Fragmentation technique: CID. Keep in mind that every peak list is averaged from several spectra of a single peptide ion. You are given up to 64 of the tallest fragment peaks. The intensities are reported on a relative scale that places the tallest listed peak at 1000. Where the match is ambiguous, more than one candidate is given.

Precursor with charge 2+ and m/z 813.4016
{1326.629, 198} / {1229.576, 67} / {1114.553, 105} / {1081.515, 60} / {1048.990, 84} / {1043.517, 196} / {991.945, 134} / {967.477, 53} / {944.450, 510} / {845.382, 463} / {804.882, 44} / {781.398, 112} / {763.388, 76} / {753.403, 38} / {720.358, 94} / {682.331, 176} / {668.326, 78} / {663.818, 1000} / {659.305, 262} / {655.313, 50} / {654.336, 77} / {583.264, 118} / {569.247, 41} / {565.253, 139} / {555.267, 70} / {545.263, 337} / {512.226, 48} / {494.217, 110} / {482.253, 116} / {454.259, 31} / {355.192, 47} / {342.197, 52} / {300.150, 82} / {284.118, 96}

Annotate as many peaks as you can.
545.263,y4
659.305,y5
845.382,y6
944.450,y7
1043.517,y8
1114.553,y9
1229.576,y10
1326.629,y11
663.818,y11^2
720.358,y12^2
300.150,b3
512.226,b5
583.264,b6
682.331,b7
781.398,b8
967.477,b9
1081.515,b10
494.217,b5-H2O
565.253,b6-H2O
763.388,b8-H2O
555.267,a6
654.336,a7
753.403,a8
804.882,precursor-NH3^2
284.118,int(PDA)
482.253,int(PDAVV)
668.326,int(PDAVVW)

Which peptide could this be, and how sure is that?
* EGLPDAVVWNPWDK (confident)